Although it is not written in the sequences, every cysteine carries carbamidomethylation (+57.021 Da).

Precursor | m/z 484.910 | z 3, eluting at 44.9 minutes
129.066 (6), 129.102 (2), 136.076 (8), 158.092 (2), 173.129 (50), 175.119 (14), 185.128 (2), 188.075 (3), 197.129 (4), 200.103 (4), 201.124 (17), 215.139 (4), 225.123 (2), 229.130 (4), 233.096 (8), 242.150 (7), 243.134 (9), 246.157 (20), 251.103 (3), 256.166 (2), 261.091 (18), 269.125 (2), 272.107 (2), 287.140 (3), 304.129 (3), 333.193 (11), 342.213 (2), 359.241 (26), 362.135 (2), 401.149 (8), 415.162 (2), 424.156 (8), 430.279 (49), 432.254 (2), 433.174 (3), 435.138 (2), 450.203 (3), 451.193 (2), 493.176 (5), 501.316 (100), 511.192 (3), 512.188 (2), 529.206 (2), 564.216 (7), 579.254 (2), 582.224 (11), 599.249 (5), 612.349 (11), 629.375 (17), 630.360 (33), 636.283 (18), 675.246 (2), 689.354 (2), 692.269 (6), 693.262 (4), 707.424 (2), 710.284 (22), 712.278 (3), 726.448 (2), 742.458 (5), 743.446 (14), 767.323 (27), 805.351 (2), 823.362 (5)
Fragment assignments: 136.076 immonium Y | 158.092 y_1-NH3+ | 175.119 y_1+ | 185.128 int. AL | 200.103 int. AQ | 215.139 int. LQ[Deamidated]-CO | 229.130 y_2-NH3+ | 233.096 a_2+ | 242.150 int. QL | 243.134 int. LQ[Deamidated] | 246.157 y_2+ | 251.103 int. YS | 256.166 int. AAL | 261.091 b_2+ | 342.213 y_3-NH3+ | 359.241 y_3+ | 424.156 b_3+ | 430.279 y_4+ | 450.203 int. YSAQ | 493.176 b_4-H2O+ | 501.316 y_5+ | 511.192 b_4+ | 564.216 b_5-H2O+ | 582.224 b_5+ | 630.360 y_6+ | 692.269 b_6-H2O+ | 693.262 b_6-NH3+ | 710.284 b_6+ | 743.446 y_7+ | 805.351 b_7-H2O+ | 823.362 b_7+
Sequences that fit:
1. MEYSAQLQ[Deamidated]AALAR - confident
Modifications: deamidation on Q8; Theoretical neutral mass: 1451.7079 Da; Source protein: Tyrosine-protein phosphatase non-receptor type 14 (PTPN14, Q15678); Location: 731-743; Order not shown by the fragments: M1-E2

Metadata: Sample: Homo sapiens. Proteolytic enzyme: trypsin. Ion dissociation was performed by HCD.